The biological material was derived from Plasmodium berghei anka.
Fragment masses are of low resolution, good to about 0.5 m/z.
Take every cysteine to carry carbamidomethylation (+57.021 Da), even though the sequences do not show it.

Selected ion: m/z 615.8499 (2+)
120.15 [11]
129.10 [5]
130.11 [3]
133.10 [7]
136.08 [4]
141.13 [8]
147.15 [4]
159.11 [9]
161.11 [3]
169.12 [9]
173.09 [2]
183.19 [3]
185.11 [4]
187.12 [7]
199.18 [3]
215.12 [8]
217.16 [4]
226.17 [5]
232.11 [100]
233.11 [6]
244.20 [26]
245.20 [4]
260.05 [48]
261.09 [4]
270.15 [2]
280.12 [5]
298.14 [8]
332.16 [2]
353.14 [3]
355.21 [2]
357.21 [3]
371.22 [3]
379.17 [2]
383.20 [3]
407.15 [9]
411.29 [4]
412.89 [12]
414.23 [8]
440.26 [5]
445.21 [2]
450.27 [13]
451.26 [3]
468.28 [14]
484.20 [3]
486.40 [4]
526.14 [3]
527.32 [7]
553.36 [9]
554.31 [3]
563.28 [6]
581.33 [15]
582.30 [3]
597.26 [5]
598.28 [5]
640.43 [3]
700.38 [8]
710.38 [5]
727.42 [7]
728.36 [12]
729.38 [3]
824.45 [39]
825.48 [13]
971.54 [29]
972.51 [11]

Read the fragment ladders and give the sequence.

The precursor m/z of 615.8499 at charge 2+ translates to a neutral mass of 1229.685 Da.

y series, reading in from the C-terminus, initial value water plus a proton (19.018):
y1 147.15: +128.13 = K/Q
y2 244.20: +97.05 = P
y3 357.21: +113.01 = L/I
y4 414.23: +57.02 = G
y5 527.32: +113.09 = L/I
y6 640.43: +113.11 = L/I
y7 727.42: +86.99 = S
y8 824.45: +97.03 = P
y9 971.54: +147.09 = F
Taking the last y ion from MH+ leaves 259.15 = a gap that fits C(+57.02) + V, or K/Q + M (order open)

Start at 1.007 (a proton) and follow the b series from the N-terminus:
b2 260.05: +259.04 = a gap that fits C(+57.02) + V, or K/Q + M (order open)
b3 407.15: +147.10 = F

Sequence with mass gaps: [259.04]FPSLLGLP(K/Q). L = Leu or Ile.

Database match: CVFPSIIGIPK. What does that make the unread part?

259.04 = C(cam)V (calculated 259.099)
Total: 1229.684 Da calculated, 1229.685 Da from the precursor.

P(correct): 0.99
Peaks accounted for: 232.11 [a2], 260.05 [b2], 824.45 [y8], 971.54 [y9], 244.20 [y2], 825.48 [y8 13C], 412.89 [y8^2], 972.51 [y9 13C], 120.15 [F immonium], 407.15 [b3], 414.23 [y4], 727.42 [y7], 527.32 [y5], 129.10 [y1-H2O], 226.17 [y2-H2O], 710.38 [y7-NH3], 147.15 [y1], 640.43 [y6], 357.21 [y3], 379.17 [a3]